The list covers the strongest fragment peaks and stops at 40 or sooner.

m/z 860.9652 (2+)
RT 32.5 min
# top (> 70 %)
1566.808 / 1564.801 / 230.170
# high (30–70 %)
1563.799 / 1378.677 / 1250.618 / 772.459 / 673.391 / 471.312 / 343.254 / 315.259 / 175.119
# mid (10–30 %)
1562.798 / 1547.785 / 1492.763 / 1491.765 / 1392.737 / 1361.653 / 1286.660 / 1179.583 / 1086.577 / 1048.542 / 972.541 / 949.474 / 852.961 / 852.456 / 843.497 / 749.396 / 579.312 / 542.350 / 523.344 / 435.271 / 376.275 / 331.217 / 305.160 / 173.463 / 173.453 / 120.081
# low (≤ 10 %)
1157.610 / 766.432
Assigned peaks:
y1 +R 175.12
y3 +LF 435.27
y6 +NAE 749.40
y8 +AE 949.47
y9 +V 1048.54
y10 +M 1179.58
y11 +A 1250.62
y12 +Q 1378.68
b1 +(+229.16)-I 343.25
b2 +Q 471.31
b3 +A 542.35
b4 +M 673.39
b5 +V 772.46
b6 +A 843.50
b7 +E 972.54
b8 +N 1086.58
b9 +A 1157.61
b10 +E 1286.66
y2-NH3 305.16
y12-NH3 1361.65
a1 315.26
precursor-NH3^2 852.46
Imm-F 120.08
tag ion 230.17
precursor-NH3^2 iso1 852.96
Peptide: (+229.16)-IQAMVAENAELFR
Probability: 0.99
PTMs: a TMT 6/10/11-plex tag on the N-terminus
Chemical formula: C73[13C]4H126N19[15N]O22S
Precursor mass error: -1.3 ppm
Share of listed intensity explained: 66%
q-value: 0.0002
Organism: Homo sapiens

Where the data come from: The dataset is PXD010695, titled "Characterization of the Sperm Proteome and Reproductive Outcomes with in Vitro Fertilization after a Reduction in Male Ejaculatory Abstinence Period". Taxon: Homo sapiens. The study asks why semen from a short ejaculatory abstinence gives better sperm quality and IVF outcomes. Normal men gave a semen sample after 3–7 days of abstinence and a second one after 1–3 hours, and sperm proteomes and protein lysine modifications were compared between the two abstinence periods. Experimental condition: material: sperm from semen; clinical group: normal. The proteins had been digested by trypsin. Fragmentation: HCD; instrument: Orbitrap Fusion.